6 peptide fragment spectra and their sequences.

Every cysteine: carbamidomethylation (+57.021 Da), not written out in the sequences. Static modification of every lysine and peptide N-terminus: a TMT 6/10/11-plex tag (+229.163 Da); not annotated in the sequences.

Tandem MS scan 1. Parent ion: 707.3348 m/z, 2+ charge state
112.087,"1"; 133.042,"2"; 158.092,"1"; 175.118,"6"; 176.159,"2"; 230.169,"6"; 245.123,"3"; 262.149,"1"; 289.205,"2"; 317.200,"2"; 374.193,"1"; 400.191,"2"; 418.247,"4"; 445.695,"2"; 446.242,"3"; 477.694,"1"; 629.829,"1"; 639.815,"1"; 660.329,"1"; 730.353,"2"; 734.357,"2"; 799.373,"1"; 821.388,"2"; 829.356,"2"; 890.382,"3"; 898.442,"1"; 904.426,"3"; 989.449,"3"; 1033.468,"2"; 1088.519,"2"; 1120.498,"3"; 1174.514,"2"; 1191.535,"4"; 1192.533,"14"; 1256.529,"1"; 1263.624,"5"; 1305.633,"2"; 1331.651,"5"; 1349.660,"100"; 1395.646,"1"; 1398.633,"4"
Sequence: SEM[Oxidation]SNCVVSR
Confidence in the match: highly likely
Cleavages seen: 6 of 9
Protein: Signal transducer and activator of transcription (NEMVEDRAFT_v1g241935, A7S084)
Position in protein: 565-574
Species: Nematostella vectensis
Precursor neutral mass: 1412.655 Da
Peak labels:
mz,ion
112.087,imm(R-NH3)
133.042,imm(C(cam))
158.092,y1-NH3
175.118,y1
230.169,tag ion
245.123,y2-NH3
262.149,y2
289.205,a1
317.200,b1
418.247,a2
446.242,b2
730.353,b5-CH4SO
734.357,y6
821.388,y7
890.382,b6-CH4SO
904.426,y8-CH4SO
989.449,b7-CH4SO
1033.468,y9-CH4SO
1088.519,b8-CH4SO

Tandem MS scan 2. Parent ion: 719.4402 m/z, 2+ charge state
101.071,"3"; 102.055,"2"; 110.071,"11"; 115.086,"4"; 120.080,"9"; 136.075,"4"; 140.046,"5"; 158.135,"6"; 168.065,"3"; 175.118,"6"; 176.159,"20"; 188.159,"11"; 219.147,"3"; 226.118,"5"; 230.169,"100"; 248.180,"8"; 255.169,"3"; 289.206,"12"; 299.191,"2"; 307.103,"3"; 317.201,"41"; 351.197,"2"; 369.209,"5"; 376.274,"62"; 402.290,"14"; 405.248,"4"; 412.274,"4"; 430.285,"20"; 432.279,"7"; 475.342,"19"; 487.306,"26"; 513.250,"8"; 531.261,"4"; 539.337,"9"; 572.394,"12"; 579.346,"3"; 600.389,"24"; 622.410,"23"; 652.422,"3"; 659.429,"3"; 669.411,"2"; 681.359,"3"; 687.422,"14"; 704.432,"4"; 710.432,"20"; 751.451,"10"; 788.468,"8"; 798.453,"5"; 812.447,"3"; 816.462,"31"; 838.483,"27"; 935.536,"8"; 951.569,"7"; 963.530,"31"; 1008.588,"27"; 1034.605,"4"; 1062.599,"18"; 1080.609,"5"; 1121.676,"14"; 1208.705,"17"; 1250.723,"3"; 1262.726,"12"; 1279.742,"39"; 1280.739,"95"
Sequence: SLGLSEFVK
Confidence in the match: almost certain
Cleavages seen: 8 of 8
Protein: FAS1 domain-containing protein (NEMVEDRAFT_v1g238669, A7RJ38)
Position in protein: 125-133
Species: Nematostella vectensis
Precursor neutral mass: 1436.866 Da
Peak labels:
mz,ion
102.055,imm(E)
120.080,imm(F)
230.169,tag ion
289.206,a1
317.201,b1
376.274,y1
402.290,a2
412.274,b2-H2O
430.285,b2
475.342,y2
487.306,b3
572.394,a4
600.389,b4
622.410,y3
659.429,a5
669.411,b5-H2O
687.422,b5
710.432,precursor-H2O++
751.451,y4
788.468,a6
798.453,b6-H2O
816.462,b6
838.483,y5
935.536,a7
951.569,y6
963.530,b7
1008.588,y7
1034.605,a8
1062.599,b8
1121.676,y8

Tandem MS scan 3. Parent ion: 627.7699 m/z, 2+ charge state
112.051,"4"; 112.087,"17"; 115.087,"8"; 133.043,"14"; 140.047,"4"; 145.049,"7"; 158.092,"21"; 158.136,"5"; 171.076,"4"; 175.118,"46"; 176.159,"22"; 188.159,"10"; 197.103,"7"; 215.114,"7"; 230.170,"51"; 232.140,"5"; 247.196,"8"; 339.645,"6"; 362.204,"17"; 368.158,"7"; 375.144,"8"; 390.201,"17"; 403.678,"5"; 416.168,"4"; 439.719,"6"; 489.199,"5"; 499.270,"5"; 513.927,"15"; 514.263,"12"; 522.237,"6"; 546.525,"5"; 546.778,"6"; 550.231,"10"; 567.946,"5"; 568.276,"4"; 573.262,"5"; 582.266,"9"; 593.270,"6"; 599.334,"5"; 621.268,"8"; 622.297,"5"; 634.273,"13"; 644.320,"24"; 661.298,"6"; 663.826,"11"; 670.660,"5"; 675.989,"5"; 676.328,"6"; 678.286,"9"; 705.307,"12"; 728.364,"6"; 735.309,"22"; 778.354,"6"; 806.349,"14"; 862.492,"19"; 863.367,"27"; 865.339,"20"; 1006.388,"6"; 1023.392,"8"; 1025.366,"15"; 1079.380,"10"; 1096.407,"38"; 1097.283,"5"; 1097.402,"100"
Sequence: CCAGGAGCGR
Confidence in the match: almost certain
Cleavages seen: 9 of 9
Protein: Uncharacterized protein (NEMVEDRAFT_v1g207976, A7S7G8)
Position in protein: 783-792
Species: Nematostella vectensis
Precursor neutral mass: 1253.525 Da
Peak labels:
mz,ion
112.087,imm(R-NH3)
133.043,imm(C(cam))
158.092,y1-NH3
175.118,y1
215.114,y2-NH3
230.170,tag ion
232.140,y2
362.204,a1
375.144,y3-NH3
390.201,b1
522.237,a2
550.231,b2
593.270,a3
621.268,b3
634.273,y7
678.286,b4
705.307,y8
735.309,b5
778.354,a6
806.349,b6
863.367,b7
865.339,y9
1023.392,b8

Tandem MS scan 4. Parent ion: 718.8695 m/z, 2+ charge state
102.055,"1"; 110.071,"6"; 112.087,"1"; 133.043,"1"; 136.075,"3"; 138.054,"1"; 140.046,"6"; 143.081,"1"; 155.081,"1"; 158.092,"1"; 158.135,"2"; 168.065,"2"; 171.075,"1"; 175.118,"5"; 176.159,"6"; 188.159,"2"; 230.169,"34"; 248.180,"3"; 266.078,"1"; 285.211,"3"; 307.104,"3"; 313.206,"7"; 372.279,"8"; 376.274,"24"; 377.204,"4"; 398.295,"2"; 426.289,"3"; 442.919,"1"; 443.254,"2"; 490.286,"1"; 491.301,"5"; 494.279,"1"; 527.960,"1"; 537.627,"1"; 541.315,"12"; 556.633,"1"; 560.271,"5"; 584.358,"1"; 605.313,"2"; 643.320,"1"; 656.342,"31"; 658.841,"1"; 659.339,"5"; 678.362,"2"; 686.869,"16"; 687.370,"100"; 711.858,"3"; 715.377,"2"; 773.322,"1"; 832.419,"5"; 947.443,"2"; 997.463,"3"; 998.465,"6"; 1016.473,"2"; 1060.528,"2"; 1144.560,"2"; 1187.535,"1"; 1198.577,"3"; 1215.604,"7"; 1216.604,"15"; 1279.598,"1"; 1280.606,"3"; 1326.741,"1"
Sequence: M[Oxidation]IDDPEDK
Confidence in the match: highly likely
Cleavages seen: 5 of 7
Protein: Calreticulin (NEMVEDRAFT_v1g61368, A7RK57)
Position in protein: 195-202
Species: Nematostella vectensis
Precursor neutral mass: 1435.724 Da
Peak labels:
mz,ion
102.055,imm(E)
230.169,tag ion
376.274,y1
377.204,b1
426.289,b2-CH4SO
490.286,b2
491.301,y2
541.315,b3-CH4SO
605.313,b3
656.342,b4-CH4SO
686.869,precursor-CH4SO++
832.419,y5
947.443,y6
997.463,b7-CH4SO
1060.528,y7

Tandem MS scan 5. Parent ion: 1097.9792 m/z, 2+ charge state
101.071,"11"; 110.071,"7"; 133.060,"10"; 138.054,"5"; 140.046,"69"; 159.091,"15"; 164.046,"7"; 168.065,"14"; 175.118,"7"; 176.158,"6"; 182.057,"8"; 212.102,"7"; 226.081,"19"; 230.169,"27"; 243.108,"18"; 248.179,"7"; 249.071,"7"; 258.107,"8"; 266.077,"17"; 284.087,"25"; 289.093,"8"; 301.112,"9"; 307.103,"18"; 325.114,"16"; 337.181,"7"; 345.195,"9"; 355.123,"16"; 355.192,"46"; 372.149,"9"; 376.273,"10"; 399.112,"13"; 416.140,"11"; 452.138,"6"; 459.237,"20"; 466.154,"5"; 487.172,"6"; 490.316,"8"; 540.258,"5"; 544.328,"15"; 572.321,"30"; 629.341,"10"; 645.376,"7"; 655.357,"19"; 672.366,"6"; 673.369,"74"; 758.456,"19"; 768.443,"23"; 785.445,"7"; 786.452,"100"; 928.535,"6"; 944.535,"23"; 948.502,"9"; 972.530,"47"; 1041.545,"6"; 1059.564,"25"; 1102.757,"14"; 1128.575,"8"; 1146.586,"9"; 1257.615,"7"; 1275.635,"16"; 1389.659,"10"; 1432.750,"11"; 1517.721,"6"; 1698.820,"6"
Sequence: DNLTLWSSENQEDQGDD
Confidence in the match: almost certain
Cleavages seen: 10 of 16
Protein: 14-3-3 domain-containing protein (NEMVEDRAFT_v1g184113, A7S0E0)
Position in protein: 226-242
Species: Nematostella vectensis
Precursor neutral mass: 2193.944 Da
Peak labels:
mz,ion
101.071,imm(Q)
159.091,imm(W)
230.169,tag ion
243.108,NQ internal
249.071,y2
258.107,QE internal
301.112,DQG internal
345.195,b1
372.149,ENQ internal
416.140,y4-H2O
459.237,b2
487.172,NQED internal
544.328,a3
572.321,b3
645.376,a4
655.357,b4-H2O
673.369,b4
758.456,a5
768.443,b5-H2O
786.452,b5
944.535,a6
972.530,b6
1041.545,b7-H2O
1059.564,b7
1128.575,b8-H2O
1146.586,b8
1257.615,b9-H2O
1275.635,b9

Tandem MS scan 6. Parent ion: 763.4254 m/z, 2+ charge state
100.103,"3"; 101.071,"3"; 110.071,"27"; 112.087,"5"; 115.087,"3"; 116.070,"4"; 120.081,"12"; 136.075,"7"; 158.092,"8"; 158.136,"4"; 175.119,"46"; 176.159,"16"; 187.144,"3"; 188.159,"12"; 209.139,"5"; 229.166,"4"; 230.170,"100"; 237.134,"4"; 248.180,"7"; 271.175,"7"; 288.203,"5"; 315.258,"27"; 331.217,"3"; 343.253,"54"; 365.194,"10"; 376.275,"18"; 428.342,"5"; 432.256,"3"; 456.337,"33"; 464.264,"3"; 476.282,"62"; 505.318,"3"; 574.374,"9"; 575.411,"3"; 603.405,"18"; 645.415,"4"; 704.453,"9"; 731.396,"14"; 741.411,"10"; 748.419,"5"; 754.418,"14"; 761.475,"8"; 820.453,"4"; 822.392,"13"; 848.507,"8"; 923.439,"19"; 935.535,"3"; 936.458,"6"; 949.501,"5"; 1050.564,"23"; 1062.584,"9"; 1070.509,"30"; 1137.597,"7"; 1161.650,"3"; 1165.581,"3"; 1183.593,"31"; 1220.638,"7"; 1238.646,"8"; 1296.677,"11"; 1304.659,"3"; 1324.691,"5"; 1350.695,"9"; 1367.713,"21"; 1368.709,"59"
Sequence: LLFTGSSDSTIR
Confidence in the match: almost certain
Cleavages seen: 11 of 11
Protein: WD repeat-containing protein 86 (NEMVEDRAFT_v1g158359, A7RGK1)
Position in protein: 223-234
Species: Nematostella vectensis
Precursor neutral mass: 1524.836 Da
Peak labels:
mz,ion
112.087,imm(R-NH3)
120.081,imm(F)
158.092,y1-NH3
175.119,y1
230.170,tag ion
271.175,y2-NH3
288.203,y2
315.258,a1
343.253,b1
428.342,a2
456.337,b2
476.282,y4
575.411,a3
603.405,b3
704.453,b4
754.418,precursor-H2O++
761.475,b5
822.392,y8
848.507,b6
923.439,y9
935.535,b7
1050.564,b8
1070.509,y10
1137.597,b9
1165.581,y11-H2O
1183.593,y11
1220.638,b10-H2O
1238.646,b10

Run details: Sample origin: Nematostella vectensis. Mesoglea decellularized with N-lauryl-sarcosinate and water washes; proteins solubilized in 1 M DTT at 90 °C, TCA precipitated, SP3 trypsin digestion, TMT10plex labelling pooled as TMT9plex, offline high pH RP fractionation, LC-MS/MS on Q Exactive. Proteins were proteolysed with trypsin. Recorded on Q Exactive.